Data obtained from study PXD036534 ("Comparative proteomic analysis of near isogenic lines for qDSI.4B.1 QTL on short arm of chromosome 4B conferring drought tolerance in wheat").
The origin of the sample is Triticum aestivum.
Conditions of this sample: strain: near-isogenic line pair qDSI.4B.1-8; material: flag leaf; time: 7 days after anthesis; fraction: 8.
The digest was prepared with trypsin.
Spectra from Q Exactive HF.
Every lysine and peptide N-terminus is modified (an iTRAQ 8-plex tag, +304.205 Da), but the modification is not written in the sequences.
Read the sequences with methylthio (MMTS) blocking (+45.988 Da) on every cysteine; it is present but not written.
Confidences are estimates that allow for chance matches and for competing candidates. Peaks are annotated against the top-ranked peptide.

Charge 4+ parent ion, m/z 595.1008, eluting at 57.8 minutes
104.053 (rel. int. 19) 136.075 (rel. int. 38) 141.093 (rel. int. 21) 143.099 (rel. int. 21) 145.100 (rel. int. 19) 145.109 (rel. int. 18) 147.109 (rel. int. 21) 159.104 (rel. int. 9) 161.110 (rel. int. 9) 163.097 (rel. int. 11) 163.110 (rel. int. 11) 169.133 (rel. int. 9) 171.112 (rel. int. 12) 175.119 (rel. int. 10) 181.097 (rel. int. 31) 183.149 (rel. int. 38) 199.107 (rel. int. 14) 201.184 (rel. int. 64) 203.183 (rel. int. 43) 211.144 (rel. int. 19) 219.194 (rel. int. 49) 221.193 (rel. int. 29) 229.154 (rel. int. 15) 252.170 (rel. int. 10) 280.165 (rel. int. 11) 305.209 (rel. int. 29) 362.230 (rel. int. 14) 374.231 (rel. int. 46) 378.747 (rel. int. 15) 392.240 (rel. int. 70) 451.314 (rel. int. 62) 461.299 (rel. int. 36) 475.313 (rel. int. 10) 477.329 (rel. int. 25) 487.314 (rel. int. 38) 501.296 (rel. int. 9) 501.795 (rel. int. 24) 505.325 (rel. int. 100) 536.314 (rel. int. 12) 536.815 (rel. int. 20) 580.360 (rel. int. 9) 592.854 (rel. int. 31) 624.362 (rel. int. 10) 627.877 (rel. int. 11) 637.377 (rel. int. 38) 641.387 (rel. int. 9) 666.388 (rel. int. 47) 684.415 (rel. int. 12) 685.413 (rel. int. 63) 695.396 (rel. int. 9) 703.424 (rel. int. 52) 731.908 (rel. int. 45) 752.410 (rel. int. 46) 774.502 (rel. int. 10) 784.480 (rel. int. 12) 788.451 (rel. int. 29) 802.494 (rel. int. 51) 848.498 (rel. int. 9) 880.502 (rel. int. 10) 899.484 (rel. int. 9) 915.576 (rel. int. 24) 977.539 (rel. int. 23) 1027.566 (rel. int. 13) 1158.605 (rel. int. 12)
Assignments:
451.314  y(1)
580.360  y(2)
637.377  y(3)
752.410  y(4)
592.854  y(5)++
666.388  y(6)++
731.908  y(7)++
788.451  y(8)++
392.240  b(1)
505.325  b(2)
703.424  b(4)
802.494  b(5)
915.576  b(6)
487.314  b(2)-H2O
685.413  b(4)-H2O
784.480  b(5)-H2O
477.329  a(2)
774.502  a(5)
171.112  int. PT-CO
181.097  int. PT-H2O
183.149  int. IP-CO
199.107  int. PT
211.144  int. IP
695.396  int. FKD
104.053  immonium M
305.209  intact tag
Peptide call: SIPTVLMFKDGEK
Match confidence: almost certain, 99%
Modified residues: only the fixed ones
Chemical formula: C87[13C]21H181N24[15N]3O29S
Mass error: -4.8 ppm
Cleavages seen: 11 of 12
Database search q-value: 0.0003
Residues the ladder does not order: P3-T4